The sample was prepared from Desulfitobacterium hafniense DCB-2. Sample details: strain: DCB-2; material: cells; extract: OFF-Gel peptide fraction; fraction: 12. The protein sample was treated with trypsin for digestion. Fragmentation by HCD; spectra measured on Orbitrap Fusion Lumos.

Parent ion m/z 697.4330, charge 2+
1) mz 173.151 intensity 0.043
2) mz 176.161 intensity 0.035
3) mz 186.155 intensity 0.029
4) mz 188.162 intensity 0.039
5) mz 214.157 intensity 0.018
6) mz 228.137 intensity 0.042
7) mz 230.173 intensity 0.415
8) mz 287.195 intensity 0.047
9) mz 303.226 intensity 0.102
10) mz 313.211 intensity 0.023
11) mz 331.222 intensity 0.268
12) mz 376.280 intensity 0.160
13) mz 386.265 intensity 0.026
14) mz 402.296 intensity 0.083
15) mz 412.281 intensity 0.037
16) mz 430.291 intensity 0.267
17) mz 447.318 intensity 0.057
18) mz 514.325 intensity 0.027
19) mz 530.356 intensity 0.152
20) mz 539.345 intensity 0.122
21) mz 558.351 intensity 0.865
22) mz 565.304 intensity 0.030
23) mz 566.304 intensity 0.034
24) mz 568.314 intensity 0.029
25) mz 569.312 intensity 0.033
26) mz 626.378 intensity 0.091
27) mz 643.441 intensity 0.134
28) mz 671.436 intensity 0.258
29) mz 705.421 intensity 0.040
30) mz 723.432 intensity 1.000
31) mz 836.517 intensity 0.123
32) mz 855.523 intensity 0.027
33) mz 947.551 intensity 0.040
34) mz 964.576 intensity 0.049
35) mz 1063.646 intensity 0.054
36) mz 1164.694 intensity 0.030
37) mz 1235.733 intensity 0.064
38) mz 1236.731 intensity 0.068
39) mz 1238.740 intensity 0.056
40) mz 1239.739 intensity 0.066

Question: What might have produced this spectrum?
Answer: (tmt)-TVQIPSYK(tmt)
Match confidence: firm
Close rivals: none

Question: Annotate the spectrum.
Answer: {"internal VQ": 228.137, "whole tag": 230.173, "a1": 303.226, "b1": 331.222, "y1": 376.280, "a2": 402.296, "b2-H2O": 412.281, "b2": 430.291, "a3": 530.356, "y2": 539.345, "b3": 558.351, "y3": 626.378, "a4": 643.441, "b4": 671.436, "y4-H2O": 705.421, "y4": 723.432, "y5": 836.517, "b6": 855.523, "y6-NH3": 947.551, "y6": 964.576, "y7": 1063.646}

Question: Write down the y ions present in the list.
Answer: y1, y2, y3, y4, y5, y6 and y7.

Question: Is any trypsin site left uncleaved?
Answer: No site was missed.

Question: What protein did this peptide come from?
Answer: DUF881 domain-containing protein (Dhaf_0148, B8FZD3), residues 213 to 220.